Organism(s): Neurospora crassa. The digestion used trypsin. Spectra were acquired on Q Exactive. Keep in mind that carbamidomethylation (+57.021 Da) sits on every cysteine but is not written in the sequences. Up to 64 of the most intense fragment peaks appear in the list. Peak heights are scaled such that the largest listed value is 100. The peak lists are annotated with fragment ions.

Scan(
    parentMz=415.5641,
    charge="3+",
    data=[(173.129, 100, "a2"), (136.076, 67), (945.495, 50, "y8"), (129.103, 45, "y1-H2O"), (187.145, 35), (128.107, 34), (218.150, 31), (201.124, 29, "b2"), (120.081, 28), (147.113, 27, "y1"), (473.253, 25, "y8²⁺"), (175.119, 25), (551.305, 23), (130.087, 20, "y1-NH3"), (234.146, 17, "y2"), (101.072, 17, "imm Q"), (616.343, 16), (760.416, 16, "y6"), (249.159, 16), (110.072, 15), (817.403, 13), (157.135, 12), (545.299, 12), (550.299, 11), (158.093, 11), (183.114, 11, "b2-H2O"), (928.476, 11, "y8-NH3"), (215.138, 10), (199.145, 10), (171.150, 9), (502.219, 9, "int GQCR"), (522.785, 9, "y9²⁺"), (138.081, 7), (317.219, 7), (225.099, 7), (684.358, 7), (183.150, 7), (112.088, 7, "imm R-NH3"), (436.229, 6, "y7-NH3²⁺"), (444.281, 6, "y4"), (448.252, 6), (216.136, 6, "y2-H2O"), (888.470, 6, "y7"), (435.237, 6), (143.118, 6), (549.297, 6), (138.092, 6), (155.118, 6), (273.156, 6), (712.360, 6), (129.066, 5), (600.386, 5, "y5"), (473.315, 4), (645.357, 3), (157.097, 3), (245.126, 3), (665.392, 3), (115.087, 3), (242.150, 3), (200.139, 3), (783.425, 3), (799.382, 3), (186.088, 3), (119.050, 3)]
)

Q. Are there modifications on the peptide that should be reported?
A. Modifications to report: none.

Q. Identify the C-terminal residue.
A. Residue: lysine (K).

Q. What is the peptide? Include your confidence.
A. VTVGQCRPLSK - very high